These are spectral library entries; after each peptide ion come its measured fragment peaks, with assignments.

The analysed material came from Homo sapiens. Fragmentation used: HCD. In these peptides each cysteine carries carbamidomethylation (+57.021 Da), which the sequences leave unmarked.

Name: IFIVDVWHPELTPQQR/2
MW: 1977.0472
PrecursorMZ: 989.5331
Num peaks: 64
136.08 7
136.11 5
153.13 4
155.07 7
159.09 18 imm W
175.12 7 y1
181.14 5
185.16 5 int. IV-CO
211.00 3
213.16 3 int. IV
223.16 3
226.12 4 int. PQ
233.16 7 a2
242.69 8
250.18 4
255.34 3
261.16 29 b2
266.22 6
296.15 43 int. WH-CO
300.91 3
324.15 63 int. WH
363.16 5
374.24 6 b3
427.25 4 int. IVDV
492.21 10
510.22 14
513.28 5
528.29 13 y4
553.29 7 y9 2+
574.32 7
588.33 5 b5
629.34 5 y5
639.44 14
644.32 15
655.85 3
683.33 4
687.41 6 b6
733.67 7
753.39 4 y12 2+
759.34 6
852.38 12
859.45 4 y14 2+
871.45 4 y7
873.95 6
926.95 4
963.43 27
968.51 100 y8
980.42 4
1010.55 18 b8
1105.57 36 y9
1126.49 27
1151.57 5
1184.63 5
1225.56 6
1291.66 30 y10
1338.69 6
1339.61 14
1390.70 5 y11
1468.66 20
1505.74 16 y12
1506.76 4
1604.82 7 y13
1654.73 45
1840.80 6
Assignment confidence: 0.99

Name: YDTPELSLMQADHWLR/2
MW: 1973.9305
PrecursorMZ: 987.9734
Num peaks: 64
120.08 13
129.10 11
130.09 10
136.08 53 imm Y
147.11 11
175.12 20 y1
181.10 11 int. TP-H2O
197.13 8
199.11 22 int. TP
213.09 17
215.14 5
227.10 58 int. PE
251.10 8 a2
253.12 8
279.10 44 b2
288.20 19 y2
310.14 12 int. TPE-H2O
310.18 16
326.17 8
328.15 14 int. TPE
340.19 30 int. PEL
346.18 8
367.05 5
376.15 16
380.14 14 b3
409.21 18
427.22 9 int. PELS
438.08 9
440.08 8
447.26 20
465.20 15
474.28 24 y3
588.23 9 b5-H2O
606.24 8 b5
611.34 86 y4
685.35 16 y11 2+
701.32 8 b6-H2O
719.32 7 b6
726.38 22 y5
768.43 10
781.42 10
781.92 15
797.41 36 y6
798.40 100 y13 2+
829.96 14
830.45 36
830.94 21
839.93 16 y14-H2O 2+
848.92 28 y14 2+
870.41 5
907.45 7 y7-H2O
925.46 55 y7
979.47 8 precursor-NH3 2+
985.43 23
1056.51 82 y8
1169.59 43 y9
1171.61 8
1235.61 15
1256.62 96 y10
1369.70 35 y11
1393.68 11
1464.77 8
1498.75 9 y12
1595.80 25 y13
Assignment confidence: 0.99

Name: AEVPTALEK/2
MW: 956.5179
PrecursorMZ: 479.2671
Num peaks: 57
120.08 1
129.10 5 y1-H2O
130.09 3 y1-NH3
136.08 1
147.11 5 y1
155.08 9
171.11 1 int. PT-CO
173.09 40 a2
175.12 2
181.10 3 int. PT-H2O
183.11 1
199.11 2 int. PT
200.14 4
201.09 79 b2
201.13 3
237.12 12
240.13 1
252.13 6 int. PTA-H2O
258.15 3 y2-H2O
265.12 1
270.15 12 int. PTA
272.16 1 a3
276.16 4 y2
300.16 3 b3
314.17 1 int. ALE
329.69 21 y6 2+
335.21 1
355.23 6
369.21 1 int. VPTA
379.22 2 y7 2+
383.23 9 int. PTAL
389.24 5 y3
422.76 2
427.76 2
460.28 9 y4
471.27 1
482.30 2
494.26 3
512.27 10 int. PTALE
530.29 2
540.79 1
543.32 2 y5-H2O
561.33 10 y5
571.31 2
586.28 1
589.31 1
611.34 2
616.41 1
640.37 5 y6-H2O
658.38 100 y6
686.34 3
690.33 6
692.36 1
693.37 12
731.43 7
739.44 1
757.45 22 y7
Assignment confidence: 0.99

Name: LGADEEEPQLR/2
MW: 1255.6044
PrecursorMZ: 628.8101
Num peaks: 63
129.07 2 int. GA
141.07 1
143.12 7 a2
159.08 1 int. AD-CO
171.11 38 b2
175.12 12 y1
187.07 5 int. AD
197.13 6
213.09 1
217.08 3 int. DE-CO
226.12 4 int. PQ
241.08 4 int. EE-H2O
242.15 11 b3
244.09 9 int. GAD
245.08 10 int. DE
257.16 4
259.09 4 int. EE
288.20 5 y2
298.10 1 int. ADE-H2O
311.17 3
316.12 3 int. ADE
328.11 1
345.14 1
355.13 3
356.11 1 int. DEE-H2O
357.18 14 b4
370.13 3 int. EEE-H2O
373.13 4 int. GADE
374.12 5 int. DEE
388.14 1 int. EEE
416.26 4 y3
423.19 3
440.22 3
441.20 3
458.23 3 a5
468.21 5 b5-H2O
484.17 1
486.22 2 b5
490.23 1
496.29 4 y4-NH3
499.24 1
502.18 3
503.16 1 int. DEEE
513.31 100 y4
597.25 3 b6-H2O
615.26 3 b6
619.81 4 precursor-H2O 2+
624.35 5 y5-H2O
631.22 1
642.36 46 y5
744.30 3 b7
753.39 6 y6-H2O
771.40 55 y6
882.43 11 y7-H2O
900.44 38 y7
926.50 1
997.46 4 y8-H2O
998.45 2 y8-NH3
1015.47 41 y8
1086.51 16 y9
1125.52 4 y10-H2O
1126.51 1 y10-NH3
1143.53 37 y10
Assignment confidence: 0.99

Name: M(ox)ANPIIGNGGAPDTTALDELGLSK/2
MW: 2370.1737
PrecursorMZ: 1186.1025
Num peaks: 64
129.10 11 y1-H2O
136.08 6
147.11 8 y1
155.08 12 b2-CH4SO
183.15 36 int. PI-CO
211.14 28 int. PI
212.10 7 int. NP
218.10 9
219.08 100 b2
234.14 18 y2
269.12 15 b3-CH4SO
297.19 8
305.13 8 a3
308.16 7
311.13 13
314.13 8 int. PDT
315.11 6 b3-H2O
316.10 8 b3-NH3
324.23 14 int. PII
325.19 26 int. NPI
333.12 95 b3
340.12 9
343.16 15
347.23 8 y3
366.18 13 b4-CH4SO
397.17 7
401.18 14
404.25 31 y4
406.21 6
414.20 12
415.18 7 int. PDTT
430.17 31 b4
468.21 6
486.22 9 int. PDTTA
495.29 8 int. PIIGN
498.24 8
515.26 32 a5
517.33 21 y5
526.23 17 b5-NH3
543.26 39 b5
592.35 6 b6-CH4SO
599.30 12 int. PDTTAL
628.36 7
639.32 10 b6-NH3
646.38 30 y6
656.34 19 b6
663.34 6
680.37 9
714.33 18
761.40 27 y7
843.37 12
874.49 19 y8
945.52 16 y9
956.46 7
1046.57 9 y10
1147.62 16 y11
1341.70 9 y13-H2O
1359.70 69 y13
1487.75 9 y15
1544.78 20 y16
1658.82 7 y17
1698.83 6 y18-NH3
1715.84 32 y18
1828.93 10 y19
Assignment confidence: 0.99